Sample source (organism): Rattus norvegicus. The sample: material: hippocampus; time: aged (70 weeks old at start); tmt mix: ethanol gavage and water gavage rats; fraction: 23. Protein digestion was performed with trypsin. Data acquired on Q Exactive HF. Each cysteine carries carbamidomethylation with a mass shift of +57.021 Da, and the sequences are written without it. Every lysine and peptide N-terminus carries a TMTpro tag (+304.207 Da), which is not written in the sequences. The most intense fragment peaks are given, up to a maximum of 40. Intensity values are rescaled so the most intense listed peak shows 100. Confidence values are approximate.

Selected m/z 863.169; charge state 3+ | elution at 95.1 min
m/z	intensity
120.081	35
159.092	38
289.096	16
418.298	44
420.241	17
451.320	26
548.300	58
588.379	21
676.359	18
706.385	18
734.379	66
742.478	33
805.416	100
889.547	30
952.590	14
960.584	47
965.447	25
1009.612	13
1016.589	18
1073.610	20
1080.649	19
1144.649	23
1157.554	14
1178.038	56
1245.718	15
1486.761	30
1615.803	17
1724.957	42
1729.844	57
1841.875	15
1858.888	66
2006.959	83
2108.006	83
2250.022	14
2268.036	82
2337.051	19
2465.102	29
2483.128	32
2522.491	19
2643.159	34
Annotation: 451.320 is y_1 +K | 588.379 is y_2 +H | 1016.589 is y_6 | 1073.610 is y_7 +G | 1144.649 is y_8 +A | 418.298 is b_1 +I | 742.478 is b_4 +PNI | 889.547 is b_5 +F | 960.584 is b_6 +A | 1245.718 is b_9 +IGD | 952.590 is y_6-CH4SO | 1009.612 is y_7-CH4SO | 1080.649 is y_8-CH4SO | 120.081 is Imm-F
Leading candidate: IPNIFAIGDVVAGPM[Oxidation]LAHK [confident]
Modified residues: oxidation on M15 | Formula: C107[13C]14H197N25[15N]4O30S | Calculated mass: 2586.4853 Da | Protein: Dihydrolipoyl dehydrogenase, mitochondrial (Dld, Q6P6R2) | Neutral mass: 2586.485 Da